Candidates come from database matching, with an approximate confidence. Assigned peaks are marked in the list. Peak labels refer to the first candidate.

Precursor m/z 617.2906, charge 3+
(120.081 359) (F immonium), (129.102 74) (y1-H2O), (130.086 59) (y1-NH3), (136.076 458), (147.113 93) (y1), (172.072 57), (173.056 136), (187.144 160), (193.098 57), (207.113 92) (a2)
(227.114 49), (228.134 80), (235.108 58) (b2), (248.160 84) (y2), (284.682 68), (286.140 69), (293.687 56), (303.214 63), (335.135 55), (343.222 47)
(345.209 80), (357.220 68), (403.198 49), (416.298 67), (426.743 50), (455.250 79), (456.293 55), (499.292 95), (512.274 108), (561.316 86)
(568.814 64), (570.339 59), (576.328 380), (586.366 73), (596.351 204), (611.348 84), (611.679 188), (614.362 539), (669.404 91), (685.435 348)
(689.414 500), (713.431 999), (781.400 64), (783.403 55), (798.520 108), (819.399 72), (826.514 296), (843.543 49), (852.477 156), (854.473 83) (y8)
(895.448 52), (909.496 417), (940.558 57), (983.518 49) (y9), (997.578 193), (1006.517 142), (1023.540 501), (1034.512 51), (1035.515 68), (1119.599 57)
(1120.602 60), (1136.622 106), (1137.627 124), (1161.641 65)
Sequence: FSMDESGIEHLDAGLTK
Assignment confidence: probable
Other candidates: -
Modified residues: none
Elemental formula: C79H124N20O29S
Calculated monoisotopic mass: 1848.8564 Da
Precursor mass error: -3.5 ppm
Explained intensity: 10%
Source protein: Uncharacterized protein LOC113500661 isoform X1 (LOC113500661, A0A7E5W9K7)
Protein positions: 663-679
Protein's organism: Trichoplusia ni
Neutral mass: 1848.850 Da

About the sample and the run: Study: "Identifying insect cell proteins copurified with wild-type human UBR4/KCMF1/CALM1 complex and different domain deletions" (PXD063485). Sample species: Trichoplusia ni. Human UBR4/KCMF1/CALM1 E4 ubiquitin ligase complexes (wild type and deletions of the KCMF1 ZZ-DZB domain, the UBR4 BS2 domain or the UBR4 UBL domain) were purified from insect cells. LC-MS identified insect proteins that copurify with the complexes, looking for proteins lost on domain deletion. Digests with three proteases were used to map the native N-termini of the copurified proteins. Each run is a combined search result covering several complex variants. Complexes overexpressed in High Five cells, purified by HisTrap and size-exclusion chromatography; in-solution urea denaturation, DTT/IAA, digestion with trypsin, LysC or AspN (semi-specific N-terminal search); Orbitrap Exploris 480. Experimental condition: strain: High Five cells; material: purified recombinant human UBR4/KCMF1/CALM1 complex with copurified insect proteins; extract: HisTrap affinity and size-exclusion purification. The digestion used trypsin. Recorded with HCD fragmentation (instrument: Orbitrap Exploris 480).